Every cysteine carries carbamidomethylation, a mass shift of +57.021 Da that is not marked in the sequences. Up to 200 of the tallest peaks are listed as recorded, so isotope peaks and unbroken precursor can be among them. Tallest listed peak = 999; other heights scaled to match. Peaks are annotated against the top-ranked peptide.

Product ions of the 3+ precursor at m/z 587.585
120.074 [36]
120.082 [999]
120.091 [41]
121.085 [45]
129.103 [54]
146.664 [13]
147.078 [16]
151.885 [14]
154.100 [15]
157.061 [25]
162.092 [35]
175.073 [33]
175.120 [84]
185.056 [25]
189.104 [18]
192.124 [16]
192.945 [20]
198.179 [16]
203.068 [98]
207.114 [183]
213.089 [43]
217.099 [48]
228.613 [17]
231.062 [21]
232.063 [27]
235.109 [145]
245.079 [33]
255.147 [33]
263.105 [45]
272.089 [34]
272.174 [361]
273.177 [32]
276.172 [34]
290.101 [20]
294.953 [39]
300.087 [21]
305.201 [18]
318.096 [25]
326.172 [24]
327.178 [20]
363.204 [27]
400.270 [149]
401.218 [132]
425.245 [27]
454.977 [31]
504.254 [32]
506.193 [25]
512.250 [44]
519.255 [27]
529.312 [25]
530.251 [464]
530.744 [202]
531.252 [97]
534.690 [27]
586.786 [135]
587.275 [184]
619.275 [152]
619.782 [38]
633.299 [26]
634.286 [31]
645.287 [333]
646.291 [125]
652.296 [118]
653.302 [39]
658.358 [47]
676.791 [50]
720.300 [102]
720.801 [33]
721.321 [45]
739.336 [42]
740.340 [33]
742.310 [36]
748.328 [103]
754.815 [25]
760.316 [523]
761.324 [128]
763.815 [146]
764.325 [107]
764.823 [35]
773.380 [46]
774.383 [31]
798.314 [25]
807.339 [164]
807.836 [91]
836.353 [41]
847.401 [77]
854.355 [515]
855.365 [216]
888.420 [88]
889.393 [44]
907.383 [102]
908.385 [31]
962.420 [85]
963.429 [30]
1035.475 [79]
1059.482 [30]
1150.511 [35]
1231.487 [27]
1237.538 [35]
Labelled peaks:
400.270,y3 +PRK
529.312,y4 +E
658.358,y5 +E
773.380,y6 +D
888.420,y7 +D
1035.475,y8 +F
1150.511,y9 +D
1237.538,y10 +S
619.275,y10²⁺
676.791,y11²⁺ +D
720.300,y12²⁺ +S
763.815,y13²⁺ +S
807.339,y14²⁺ +S
235.109,b2 +FS
129.103,y1-H2O
192.124,y3-NH3²⁺
754.815,y13-H2O²⁺
217.099,b2-H2O
506.193,b5-H2O
207.114,a2
272.089,int(SSD-H2O)
290.101,int(SSD)
300.087,int(DSD-H2O)
318.096,int(DSD)
512.250,int(EEPR)
120.082,imm. F
121.085,imm. F+i
619.782,y10²⁺+i
720.801,y12²⁺+i
774.383,y6+i
807.836,y14²⁺+i
First choice: FSSSDSDFDDEEPRK, very high, 99%
Theoretical neutral mass: 1759.7173 Da
Share of listed intensity explained: 35%
Cleavages seen: 12 of 14
Protein match: F-BAR domain only protein 1 (FCHO1, O14526)
Protein positions: 342-356
Taxon: Homo sapiens
Stretches of unproven order: P13-K15

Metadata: The material is from Homo sapiens. Enzyme used for proteolysis: trypsin. MS2 fragmentation method: HCD.